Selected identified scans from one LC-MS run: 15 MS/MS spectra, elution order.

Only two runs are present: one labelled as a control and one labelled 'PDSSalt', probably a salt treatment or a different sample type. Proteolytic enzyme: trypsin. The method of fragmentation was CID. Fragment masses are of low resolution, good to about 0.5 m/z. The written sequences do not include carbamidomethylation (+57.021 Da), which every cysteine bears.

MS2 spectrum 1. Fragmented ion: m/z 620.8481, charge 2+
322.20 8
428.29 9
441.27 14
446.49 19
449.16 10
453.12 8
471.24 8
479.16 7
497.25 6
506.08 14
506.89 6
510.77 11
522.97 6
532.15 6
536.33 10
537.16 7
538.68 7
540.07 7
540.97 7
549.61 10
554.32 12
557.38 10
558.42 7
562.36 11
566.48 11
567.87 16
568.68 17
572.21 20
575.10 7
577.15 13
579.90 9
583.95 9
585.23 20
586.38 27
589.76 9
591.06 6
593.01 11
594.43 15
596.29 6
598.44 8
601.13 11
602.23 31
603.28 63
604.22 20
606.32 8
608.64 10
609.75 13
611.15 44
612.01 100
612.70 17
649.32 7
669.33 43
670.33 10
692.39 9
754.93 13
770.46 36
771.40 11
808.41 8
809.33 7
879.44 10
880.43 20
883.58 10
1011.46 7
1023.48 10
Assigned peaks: 428.29 y4, 669.33 y7 +GPS, 770.46 y8 +T, 883.58 y9 +L, 1011.46 y10 +Q, 471.24 b5, 572.21 b6 +T, 1023.48 b11, 453.12 b5-H2O, 554.32 b6-H2O, 612.01 precursor-H2O^2+, 670.33 y7 13C, 771.40 y8 13C
Likeliest peptide: AASQLTGPSPIAK
Estimated probability: 0.99
Modifications: none | Mass error: -0.5 ppm | Cleavages seen: 6 of 12 | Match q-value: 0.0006

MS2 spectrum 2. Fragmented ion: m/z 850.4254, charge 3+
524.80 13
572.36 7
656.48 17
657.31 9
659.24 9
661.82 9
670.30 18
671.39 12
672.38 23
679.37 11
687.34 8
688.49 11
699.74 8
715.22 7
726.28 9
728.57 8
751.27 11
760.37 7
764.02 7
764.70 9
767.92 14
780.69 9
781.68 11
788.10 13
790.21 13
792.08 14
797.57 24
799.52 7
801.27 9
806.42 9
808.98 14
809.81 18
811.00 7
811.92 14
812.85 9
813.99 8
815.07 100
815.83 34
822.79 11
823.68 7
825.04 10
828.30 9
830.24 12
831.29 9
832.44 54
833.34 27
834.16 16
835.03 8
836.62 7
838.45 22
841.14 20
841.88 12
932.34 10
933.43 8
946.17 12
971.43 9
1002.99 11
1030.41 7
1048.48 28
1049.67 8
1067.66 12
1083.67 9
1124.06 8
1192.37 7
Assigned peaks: 572.36 y6, 687.34 y7 +D, 1048.48 y10 +PTY, 790.21 y16^2+, 946.17 y19^2+ +PSK, 659.24 b7, 971.43 b10 +PSK, 679.37 b14^2+, 751.27 b16^2+ +GS, 1067.66 b22^2+, 1124.06 b23^2+ +I, 832.44 y8-H2O, 1030.41 y10-H2O, 833.34 y8-H2O 13C, 1049.67 y10 13C
Likeliest peptide: AVASQSDPSKPAAFGSPTYDGVIAGR
Estimated probability: 0.90
Modifications: none | Mass error: -0.6 ppm | Cleavages seen: 8 of 25 | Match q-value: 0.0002

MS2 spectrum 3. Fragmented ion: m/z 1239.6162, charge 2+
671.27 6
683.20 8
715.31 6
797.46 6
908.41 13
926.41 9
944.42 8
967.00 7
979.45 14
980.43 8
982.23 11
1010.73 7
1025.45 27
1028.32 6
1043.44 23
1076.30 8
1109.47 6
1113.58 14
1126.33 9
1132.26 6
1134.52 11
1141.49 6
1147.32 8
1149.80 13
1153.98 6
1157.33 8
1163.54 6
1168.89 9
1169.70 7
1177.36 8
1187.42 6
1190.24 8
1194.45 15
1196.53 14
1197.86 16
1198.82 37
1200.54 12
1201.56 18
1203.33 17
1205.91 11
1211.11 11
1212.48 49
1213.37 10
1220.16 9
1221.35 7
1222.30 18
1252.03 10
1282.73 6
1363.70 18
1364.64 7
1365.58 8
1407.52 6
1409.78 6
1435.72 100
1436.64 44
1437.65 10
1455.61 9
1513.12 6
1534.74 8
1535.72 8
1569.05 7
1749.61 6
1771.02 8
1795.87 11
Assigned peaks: 683.20 y7, 1109.47 y11, 1196.53 y12 +S, 1435.72 y15 +PAA, 1534.74 y16 +V, 944.42 b9, 1043.44 b10 +V, 1282.73 b13 +PAA, 1795.87 b18, 926.41 b9-H2O, 1025.45 b10-H2O, 1436.64 y15 13C, 1535.72 y16 13C
Likeliest peptide: TVEAIEETAVPAASEPEAAPAAEPK
Estimated probability: 0.90
Modifications: none | Mass error: +0.2 ppm | Cleavages seen: 5 of 24 | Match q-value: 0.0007

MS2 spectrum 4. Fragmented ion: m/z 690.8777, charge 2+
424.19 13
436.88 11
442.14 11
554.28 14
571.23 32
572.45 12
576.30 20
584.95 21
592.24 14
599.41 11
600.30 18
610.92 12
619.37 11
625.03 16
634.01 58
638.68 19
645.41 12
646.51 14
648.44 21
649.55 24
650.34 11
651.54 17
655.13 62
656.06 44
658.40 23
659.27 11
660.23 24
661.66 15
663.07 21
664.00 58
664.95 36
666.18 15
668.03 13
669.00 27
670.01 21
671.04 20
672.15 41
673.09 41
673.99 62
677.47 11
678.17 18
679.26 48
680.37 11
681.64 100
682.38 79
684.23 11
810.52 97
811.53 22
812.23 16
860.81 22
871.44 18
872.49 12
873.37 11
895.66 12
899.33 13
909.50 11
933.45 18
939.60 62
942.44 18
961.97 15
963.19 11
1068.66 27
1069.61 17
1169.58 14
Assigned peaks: 600.30 y6, 810.52 y8 +PL, 939.60 y9 +E, 1068.66 y10 +E, 1169.58 y11 +T, 634.01 y12^2+ +P, 442.14 b4, 571.23 b5 +E, 909.50 b9, 424.19 b4-H2O, 554.28 b5-NH3, 681.64 precursor-H2O^2+, 811.53 y8 13C, 1069.61 y10 13C
Likeliest peptide: NPTEEPLGAALLR
Estimated probability: 0.99
Modifications: none | Mass error: -0.0 ppm | Cleavages seen: 7 of 12 | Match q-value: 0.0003

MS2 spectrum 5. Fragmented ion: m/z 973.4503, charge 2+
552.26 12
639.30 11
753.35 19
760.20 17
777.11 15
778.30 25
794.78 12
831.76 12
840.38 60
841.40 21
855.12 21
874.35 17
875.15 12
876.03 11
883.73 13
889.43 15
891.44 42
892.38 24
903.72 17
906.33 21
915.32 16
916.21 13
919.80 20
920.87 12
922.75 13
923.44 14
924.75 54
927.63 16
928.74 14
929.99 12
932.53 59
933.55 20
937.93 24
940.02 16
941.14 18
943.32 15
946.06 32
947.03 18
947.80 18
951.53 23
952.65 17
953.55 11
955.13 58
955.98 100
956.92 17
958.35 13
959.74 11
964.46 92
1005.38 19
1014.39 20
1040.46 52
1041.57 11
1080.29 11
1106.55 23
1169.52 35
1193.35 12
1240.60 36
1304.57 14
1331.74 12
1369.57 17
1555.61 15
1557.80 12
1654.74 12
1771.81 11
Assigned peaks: 552.26 y4, 639.30 y5 +S, 753.35 y6 +N, 840.38 y7 +S, 1040.46 y9 +AE, 1169.52 y10 +E, 1240.60 y11 +A, 1369.57 y12 +E, 1555.61 y13 +W, 778.30 y13^2+, 1654.74 y14 +V, 906.33 b7, 1106.55 b9 +AE, 1193.35 b10 +S, 1771.81 b15, 760.20 b6-NH3, 889.43 b7-NH3, 964.46 precursor-H2O^2+, 841.40 y7 13C, 1041.57 y9 13C
Likeliest peptide: QYVWEAEAESNSYTIR
Estimated probability: 0.99
Modifications: none | Mass error: +0.3 ppm | Cleavages seen: 11 of 15 | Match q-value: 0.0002

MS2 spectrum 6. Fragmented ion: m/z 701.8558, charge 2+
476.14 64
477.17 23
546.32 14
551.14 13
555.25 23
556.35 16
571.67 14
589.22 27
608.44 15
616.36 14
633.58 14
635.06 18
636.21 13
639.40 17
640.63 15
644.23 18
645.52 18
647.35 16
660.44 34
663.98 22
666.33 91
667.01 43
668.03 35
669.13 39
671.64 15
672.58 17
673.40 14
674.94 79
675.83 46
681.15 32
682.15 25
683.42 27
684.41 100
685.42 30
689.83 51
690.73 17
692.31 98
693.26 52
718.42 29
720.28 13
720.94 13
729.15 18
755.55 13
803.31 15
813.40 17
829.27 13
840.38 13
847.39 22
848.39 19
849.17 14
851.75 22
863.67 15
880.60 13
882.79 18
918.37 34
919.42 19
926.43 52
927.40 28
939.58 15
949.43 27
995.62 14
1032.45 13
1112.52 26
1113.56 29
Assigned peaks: 476.14 y3 +WDR, 589.22 y4 +L, 718.42 y5 +E, 847.39 y6 +E, 918.37 y7 +A, 616.36 y10^2+ +AEL, 555.25 b6, 684.41 b7 +E, 813.40 b8 +E, 926.43 b9 +L, 1112.52 b10 +W, 666.33 b7-H2O or y11^2+, 692.31 precursor-H2O^2+, 477.17 y3 13C, 685.42 b7 13C, 919.42 y7 13C, 927.40 b9 13C
Likeliest peptide: AVAELAEELWDR with an M+1 precursor
Estimated probability: 0.85
Alternatives: other, 0.15
Modifications: none | Cleavages seen: 7 of 11

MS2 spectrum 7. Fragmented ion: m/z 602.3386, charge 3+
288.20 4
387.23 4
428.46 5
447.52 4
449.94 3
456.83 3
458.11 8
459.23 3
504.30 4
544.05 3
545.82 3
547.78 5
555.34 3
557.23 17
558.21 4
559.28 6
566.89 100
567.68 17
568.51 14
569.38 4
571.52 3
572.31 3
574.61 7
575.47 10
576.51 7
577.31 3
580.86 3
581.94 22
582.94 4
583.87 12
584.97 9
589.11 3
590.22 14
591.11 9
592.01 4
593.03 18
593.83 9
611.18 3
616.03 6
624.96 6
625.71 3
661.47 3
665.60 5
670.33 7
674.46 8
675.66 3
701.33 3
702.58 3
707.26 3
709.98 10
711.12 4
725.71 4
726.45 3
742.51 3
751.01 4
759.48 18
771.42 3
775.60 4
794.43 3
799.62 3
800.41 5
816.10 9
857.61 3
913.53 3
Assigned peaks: 288.20 y2 +LR, 387.23 y3 +V, 458.11 y4 +A, 557.23 y5 +V, 670.33 y6 +L, 709.98 b14^2+, 759.48 b15^2+ +V, 816.10 b16^2+ +L, 459.23 y4 13C, 558.21 y5 13C
Likeliest peptide: QHESALGAVNQLVAVLR
Estimated probability: 0.99
Modifications: none | Mass error: -0.9 ppm | Cleavages seen: 6 of 16 | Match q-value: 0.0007

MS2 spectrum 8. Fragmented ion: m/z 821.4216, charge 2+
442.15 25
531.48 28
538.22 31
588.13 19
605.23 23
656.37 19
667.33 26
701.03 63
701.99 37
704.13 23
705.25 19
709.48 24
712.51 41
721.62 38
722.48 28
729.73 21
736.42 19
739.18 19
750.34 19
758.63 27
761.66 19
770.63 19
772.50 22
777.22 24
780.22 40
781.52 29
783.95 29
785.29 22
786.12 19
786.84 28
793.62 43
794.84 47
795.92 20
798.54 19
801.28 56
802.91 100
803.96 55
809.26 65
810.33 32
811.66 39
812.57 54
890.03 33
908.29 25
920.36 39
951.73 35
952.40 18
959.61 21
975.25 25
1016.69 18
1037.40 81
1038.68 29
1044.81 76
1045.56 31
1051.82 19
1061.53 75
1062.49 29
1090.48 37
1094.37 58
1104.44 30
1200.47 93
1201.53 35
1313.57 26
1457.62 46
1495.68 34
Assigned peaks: 538.22 y4, 667.33 y5 +E, 780.22 y6 +I, 908.29 y7 +Q, 1037.40 y8 +E, 1200.47 y9 +Y, 1313.57 y10 +L, 721.62 y11^2+ +Q, 442.15 b4, 605.23 b5 +Y, 975.25 b8 +EQI, 1104.44 b9 +E, 1495.68 b12 +DYL, 588.13 b5-NH3, 812.57 precursor-H2O^2+, 1201.53 y9 13C
Likeliest peptide: LSQLYEQIEDYLK
Estimated probability: 0.99
Modifications: none | Mass error: -0.7 ppm | Cleavages seen: 9 of 12 | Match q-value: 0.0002

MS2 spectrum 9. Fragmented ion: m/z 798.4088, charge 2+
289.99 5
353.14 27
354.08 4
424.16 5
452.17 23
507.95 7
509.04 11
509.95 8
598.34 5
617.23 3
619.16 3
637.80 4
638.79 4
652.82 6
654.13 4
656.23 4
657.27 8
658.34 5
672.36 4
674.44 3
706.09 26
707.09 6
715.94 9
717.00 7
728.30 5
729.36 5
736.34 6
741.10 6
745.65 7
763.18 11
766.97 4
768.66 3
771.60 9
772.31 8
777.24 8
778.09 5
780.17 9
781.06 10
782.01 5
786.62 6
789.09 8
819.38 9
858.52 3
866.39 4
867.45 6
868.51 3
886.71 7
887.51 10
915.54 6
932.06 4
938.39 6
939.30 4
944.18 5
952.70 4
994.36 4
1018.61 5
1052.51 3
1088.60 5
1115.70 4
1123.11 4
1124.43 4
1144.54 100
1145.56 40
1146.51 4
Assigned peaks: 509.04 y4, 672.36 y5 +Y, 819.38 y6 +F, 1144.54 y9 +PEV, 353.14 b3 +[-17.0265]-QIQ, 452.17 b4 +V, 777.24 b7 +PEV, 424.16 a4, 354.08 b3 13C, 778.09 b7 13C, 1145.56 y9 13C
Likeliest peptide: [-17.0265]-QIQVPEVFYYAQK
Estimated probability: 0.90
Modifications: cyclisation to pyroglutamate on the N-terminus | Mass error: -0.1 ppm | Cleavages seen: 5 of 12 | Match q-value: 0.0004

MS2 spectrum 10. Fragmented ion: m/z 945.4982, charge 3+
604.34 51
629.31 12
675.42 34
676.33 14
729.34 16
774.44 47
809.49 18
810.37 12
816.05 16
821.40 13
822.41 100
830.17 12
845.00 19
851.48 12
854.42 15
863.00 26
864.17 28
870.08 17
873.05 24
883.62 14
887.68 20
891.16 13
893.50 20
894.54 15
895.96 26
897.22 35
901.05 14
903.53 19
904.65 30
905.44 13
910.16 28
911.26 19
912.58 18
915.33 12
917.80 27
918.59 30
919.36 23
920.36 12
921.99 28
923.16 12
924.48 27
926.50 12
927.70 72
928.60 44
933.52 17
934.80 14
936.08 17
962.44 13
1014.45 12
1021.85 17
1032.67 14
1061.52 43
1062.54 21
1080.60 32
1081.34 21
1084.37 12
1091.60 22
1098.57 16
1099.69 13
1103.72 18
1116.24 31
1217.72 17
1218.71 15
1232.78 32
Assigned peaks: 604.34 y6, 675.42 y7 +A, 774.44 y8 +V, 903.53 y9 +E, 1091.60 y11 +ST, 809.49 y16^2+, 887.68 y18^2+ +GV, 1103.72 y22^2+, 629.31 b6, 962.44 b9 +YGL, 1061.52 b10 +V, 1217.72 b12 +GV, 816.05 b16^2+, 1080.60 b21^2+, 1116.24 b22^2+ +A, 821.40 a8, 676.33 y7 13C, 1062.54 b10 13C, 1218.71 b12 13C
Likeliest peptide: VSEALEYGLVGVNEGLISTEVAPFGGVK
Estimated probability: 0.90
Modifications: none | Mass error: -0.8 ppm | Cleavages seen: 10 of 27 | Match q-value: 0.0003

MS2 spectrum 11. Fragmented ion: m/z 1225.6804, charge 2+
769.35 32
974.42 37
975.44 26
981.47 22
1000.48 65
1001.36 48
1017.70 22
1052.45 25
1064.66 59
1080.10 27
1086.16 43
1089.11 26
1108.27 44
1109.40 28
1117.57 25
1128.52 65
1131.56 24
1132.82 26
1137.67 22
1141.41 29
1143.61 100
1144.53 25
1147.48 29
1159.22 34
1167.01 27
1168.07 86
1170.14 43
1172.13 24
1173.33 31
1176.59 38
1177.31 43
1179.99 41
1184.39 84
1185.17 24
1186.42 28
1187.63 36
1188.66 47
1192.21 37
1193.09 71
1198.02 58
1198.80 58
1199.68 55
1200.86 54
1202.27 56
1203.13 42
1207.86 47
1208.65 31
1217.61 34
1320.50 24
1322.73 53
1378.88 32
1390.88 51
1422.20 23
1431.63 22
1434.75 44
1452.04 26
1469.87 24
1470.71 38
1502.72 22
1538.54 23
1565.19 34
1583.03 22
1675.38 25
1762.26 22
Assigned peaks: 1000.48 y10, 1128.52 y11 +K, 1469.87 y14 +NQV, 1583.03 y15 +L, 1132.82 y22^2+, 1168.07 y23^2+ +A, 769.35 b8, 981.47 b10 +VL, 1322.73 b13 +NQV, 1001.36 y10 13C
Likeliest peptide: DAIAVVAEVLNQVKPEEITGVAGK
Estimated probability: 0.90
Modifications: none | Mass error: +1.4 ppm | Cleavages seen: 7 of 23 | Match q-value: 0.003

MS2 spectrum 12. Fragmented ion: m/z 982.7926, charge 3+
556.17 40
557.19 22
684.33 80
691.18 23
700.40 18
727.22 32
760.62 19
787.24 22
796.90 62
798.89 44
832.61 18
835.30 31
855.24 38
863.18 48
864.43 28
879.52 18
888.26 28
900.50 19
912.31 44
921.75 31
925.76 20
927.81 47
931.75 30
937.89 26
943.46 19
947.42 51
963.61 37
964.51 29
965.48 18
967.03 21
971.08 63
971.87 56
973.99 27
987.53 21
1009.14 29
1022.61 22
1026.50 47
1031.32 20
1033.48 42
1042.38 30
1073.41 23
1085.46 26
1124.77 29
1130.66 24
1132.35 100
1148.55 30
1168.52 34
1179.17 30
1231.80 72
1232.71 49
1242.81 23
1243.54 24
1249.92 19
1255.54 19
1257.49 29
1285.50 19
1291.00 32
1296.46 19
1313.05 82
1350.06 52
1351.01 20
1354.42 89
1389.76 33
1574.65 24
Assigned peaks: 556.17 y4, 684.33 y5 +Q, 1026.50 y8 +DNL, 1168.52 y10 +AA, 1354.42 y12 +GE, 727.22 y13^2+ +V, 1042.38 y19^2+, 1242.81 y23^2+, 863.18 b8, 691.18 b13^2+, 796.90 b15^2+ +LV, 1132.35 b22^2+, 1231.80 b24^2+ +QA, 1313.05 b25^2+ +Y, 1574.65 b15-H2O
Likeliest peptide: ALYDETGITDDDALVGEAADNLQAYFR
Estimated probability: 0.90
Modifications: none | Mass error: -0.2 ppm | Cleavages seen: 11 of 26 | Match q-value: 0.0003

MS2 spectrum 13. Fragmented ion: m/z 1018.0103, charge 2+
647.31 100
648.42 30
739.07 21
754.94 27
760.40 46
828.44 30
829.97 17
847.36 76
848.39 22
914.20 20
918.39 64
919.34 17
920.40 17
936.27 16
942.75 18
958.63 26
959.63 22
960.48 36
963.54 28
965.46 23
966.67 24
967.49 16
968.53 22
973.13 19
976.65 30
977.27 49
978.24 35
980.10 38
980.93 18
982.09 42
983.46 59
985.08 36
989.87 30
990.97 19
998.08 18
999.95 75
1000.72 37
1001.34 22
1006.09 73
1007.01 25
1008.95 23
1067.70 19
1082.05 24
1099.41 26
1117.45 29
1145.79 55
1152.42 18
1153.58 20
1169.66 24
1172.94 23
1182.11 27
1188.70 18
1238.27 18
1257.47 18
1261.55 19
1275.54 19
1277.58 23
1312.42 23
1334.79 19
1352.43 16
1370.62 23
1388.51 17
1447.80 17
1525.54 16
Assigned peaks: 647.31 y5, 760.40 y6 +L, 847.36 y7 +S, 918.39 y8 +A, 1261.55 y11 +ETL, 1447.80 y12 +W, 989.87 y17^2+, 1117.45 b10, 1275.54 b12 +AS, 1388.51 b13 +L, 1099.41 b10-H2O, 1257.47 b12-H2O, 1370.62 b13-H2O, 1008.95 precursor-H2O^2+, 648.42 y5 13C, 848.39 y7 13C, 919.34 y8 13C
Likeliest peptide: GNDLSTWETLASLPFLDR
Estimated probability: 0.90
Modifications: none | Mass error: +0.1 ppm | Cleavages seen: 7 of 17 | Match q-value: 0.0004

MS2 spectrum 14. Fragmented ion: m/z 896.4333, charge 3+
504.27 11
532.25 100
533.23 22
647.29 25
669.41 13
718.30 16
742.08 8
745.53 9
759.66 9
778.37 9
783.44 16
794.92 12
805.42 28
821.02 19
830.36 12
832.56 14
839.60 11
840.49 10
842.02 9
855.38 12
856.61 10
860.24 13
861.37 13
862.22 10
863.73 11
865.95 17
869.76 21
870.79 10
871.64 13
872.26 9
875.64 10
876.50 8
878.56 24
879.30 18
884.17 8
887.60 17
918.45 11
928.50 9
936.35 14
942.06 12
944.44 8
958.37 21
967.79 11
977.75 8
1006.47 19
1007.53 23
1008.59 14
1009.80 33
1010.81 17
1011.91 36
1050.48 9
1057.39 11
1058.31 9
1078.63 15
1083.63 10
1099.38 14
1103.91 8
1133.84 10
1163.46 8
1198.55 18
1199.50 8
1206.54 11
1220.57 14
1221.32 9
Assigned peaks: 532.25 y4, 647.29 y5 +D, 718.30 y6 +A, 805.42 y7 +S, 745.53 y13^2+, 794.92 y14^2+ +V, 1083.63 y19^2+, 936.35 b9, 1099.38 b10 +Y, 1198.55 b11 +V, 842.02 b15^2+, 942.06 b17^2+ +LS, 1078.63 b20^2+ +SAD, 1011.91 b19-H2O^2+, 533.23 y4 13C, 1199.50 b11 13C
Likeliest peptide: DGFTTLDSVYVQLENLSSADPPYR
Estimated probability: 0.90
Modifications: none | Mass error: +0.7 ppm | Cleavages seen: 9 of 23 | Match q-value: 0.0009

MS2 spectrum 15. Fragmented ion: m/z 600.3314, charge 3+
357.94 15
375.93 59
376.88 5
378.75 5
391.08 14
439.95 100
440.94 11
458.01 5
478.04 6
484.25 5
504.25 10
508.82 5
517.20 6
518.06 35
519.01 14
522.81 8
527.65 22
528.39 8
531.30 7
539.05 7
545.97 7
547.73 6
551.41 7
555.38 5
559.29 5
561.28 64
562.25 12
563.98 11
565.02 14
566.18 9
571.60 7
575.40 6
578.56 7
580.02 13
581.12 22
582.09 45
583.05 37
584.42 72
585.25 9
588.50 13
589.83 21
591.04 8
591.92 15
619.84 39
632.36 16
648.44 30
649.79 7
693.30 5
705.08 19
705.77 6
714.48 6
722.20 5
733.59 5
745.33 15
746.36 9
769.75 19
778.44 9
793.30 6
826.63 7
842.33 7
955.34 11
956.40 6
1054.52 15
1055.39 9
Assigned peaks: 391.08 y3 +DEK, 504.25 y4 +L, 561.28 y5 +G, 632.36 y6 +A, 745.33 y7 +L, 842.33 b9, 955.34 b10 +L, 1054.52 b11 +V, 527.65 b11^2+, 584.42 b12^2+ +L, 619.84 b13^2+ +A, 648.44 b14^2+ +G, 705.08 b15^2+ +L, 562.25 y5 13C, 956.40 b10 13C, 1055.39 b11 13C
Likeliest peptide: VGDVASALELVLAGLDEK
Estimated probability: 0.90
Modifications: none | Mass error: -0.0 ppm | Cleavages seen: 7 of 17 | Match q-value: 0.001